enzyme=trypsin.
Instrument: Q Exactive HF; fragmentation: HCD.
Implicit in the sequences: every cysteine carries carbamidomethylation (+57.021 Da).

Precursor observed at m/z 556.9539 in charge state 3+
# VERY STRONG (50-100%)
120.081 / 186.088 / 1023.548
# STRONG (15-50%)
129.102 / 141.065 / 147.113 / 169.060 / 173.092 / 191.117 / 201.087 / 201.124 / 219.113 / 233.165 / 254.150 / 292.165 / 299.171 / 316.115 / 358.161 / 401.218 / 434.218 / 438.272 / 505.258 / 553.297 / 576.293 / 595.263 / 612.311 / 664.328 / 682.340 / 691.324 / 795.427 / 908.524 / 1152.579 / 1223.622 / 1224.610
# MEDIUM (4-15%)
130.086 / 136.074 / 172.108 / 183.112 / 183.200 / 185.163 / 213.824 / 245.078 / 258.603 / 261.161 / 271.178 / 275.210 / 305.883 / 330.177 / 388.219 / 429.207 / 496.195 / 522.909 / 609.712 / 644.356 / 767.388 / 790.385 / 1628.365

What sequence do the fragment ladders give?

Precursor record: m/z 556.9539 | charge 3+ | neutral mass 1667.840 Da.

The y ladder begins at 19.018 (water plus a proton) and is read from the C-terminus:
y1 147.113: +128.095 = K
y2 275.210: +128.097 = K
y3 438.272: +163.062 = Y
y4 553.297: +115.025 = D
y5 682.340: +129.043 = E
y6 795.427: +113.087 = L/I
y8 1023.548: +228.121 = a gap (could be D + L/I, or E + V, in either order)
y9 1152.579: +129.031 = E
y10 1223.622: +71.043 = A
From the last y ion up to MH+: 445.23 = an unassigned stretch

b ladder, starting at 1.007 for a proton, read from the N-terminus:
b2 186.088: +185.081 = a gap (could be A + N, or G + Q, in either order)
b3 299.171: +113.083 = L/I

From b 299.171, y 1223.622 and the neutral mass: 147.06 = F

From these steps alone: [185.081]LFAE[228.121]LEDYKK. I and L are not distinguished.

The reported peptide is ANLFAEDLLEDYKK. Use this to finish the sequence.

- AN: calculated 185.080, observed 185.081
- DL: calculated 228.111, observed 228.121
Total: 1667.841 Da calculated, 1667.840 Da from the precursor.

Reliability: 99%
Fragment matches: 120.08 -> immonium F | 129.10 -> y1-H2O | 130.09 -> y1-NH3 | 136.07 -> immonium Y | 147.11 -> y1 | 169.06 -> b2-NH3 | 173.09 -> internal-AE-CO | 186.09 -> b2 | 191.12 -> internal-FA-CO | 201.09 -> internal-AE | 219.11 -> internal-FA | 233.17 -> internal-LF-CO | 245.08 -> internal-ED | 261.16 -> internal-LF | 271.18 -> a3 | 275.21 -> y2 | 292.17 -> internal-YK | 299.17 -> b3 | 316.12 -> internal-AED | 358.16 -> internal-EDL | 438.27 -> y3 | 553.30 -> y4 | 612.31 -> y10++ | 664.33 -> y5-H2O | 682.34 -> y5 | 795.43 -> y6 | 1023.55 -> y8 | 1152.58 -> y9 | 1223.62 -> y10